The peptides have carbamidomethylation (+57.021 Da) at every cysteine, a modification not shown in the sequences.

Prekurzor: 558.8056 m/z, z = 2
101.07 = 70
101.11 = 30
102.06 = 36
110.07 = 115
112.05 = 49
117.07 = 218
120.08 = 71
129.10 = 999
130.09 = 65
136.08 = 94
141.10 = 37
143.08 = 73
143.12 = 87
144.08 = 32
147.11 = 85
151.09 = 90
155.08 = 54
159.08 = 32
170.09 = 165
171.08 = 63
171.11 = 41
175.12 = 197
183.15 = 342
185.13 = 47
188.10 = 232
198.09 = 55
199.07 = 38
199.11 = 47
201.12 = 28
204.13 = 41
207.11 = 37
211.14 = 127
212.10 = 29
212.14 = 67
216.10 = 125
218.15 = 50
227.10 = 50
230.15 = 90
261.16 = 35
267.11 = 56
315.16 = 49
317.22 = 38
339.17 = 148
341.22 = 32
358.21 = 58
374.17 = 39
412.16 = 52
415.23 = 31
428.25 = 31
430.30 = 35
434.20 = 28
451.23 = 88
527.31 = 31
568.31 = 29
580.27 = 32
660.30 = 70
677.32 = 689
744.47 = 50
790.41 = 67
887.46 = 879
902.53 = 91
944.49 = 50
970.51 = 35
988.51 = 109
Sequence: KTPLPEFER 0.99
Monoisotopic mass: 1115.5975 Da
Mass error: -0.8 ppm
Explained intensity: 38%
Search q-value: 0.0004
Peak assignments: 175.12 [y(1)+ +R] | 451.23 [y(3)+ +FE] | 580.27 [y(4)+ +E] | 677.32 [y(5)+ +P] | 339.17 [y(5)++] | 790.41 [y(6)+ +L] | 887.46 [y(7)+ +P] | 988.51 [y(8)+ +T] | 230.15 [b(2)+ +KT] | 434.20 [y(3)-NH3+] | 660.30 [y(5)-NH3+] | 970.51 [y(8)-H2O+] | 212.14 [b(2)-H2O+] | 101.11 [a(1)+] | 374.17 [internal-PEF] | 102.06 [immonium E] | 120.08 [immonium F]

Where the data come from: Origin (species): Methylomonas sp. Cell lysate proteins (100 µg) in TEAB reduced with DTT, alkylated with IAA, trypsin-digested, desalted on Oasis HLB; nanoLC on PepMap C18 50 cm, 130 min gradient; Q Exactive Plus positive mode, data-dependent top 12. Experimental condition: strain: DH-1; material: cells; medium: nitrate mineral salts medium with 20% methane. Peptides were produced with trypsin as the protease. The spectra come from Q Exactive Plus, and fragmentation was by HCD.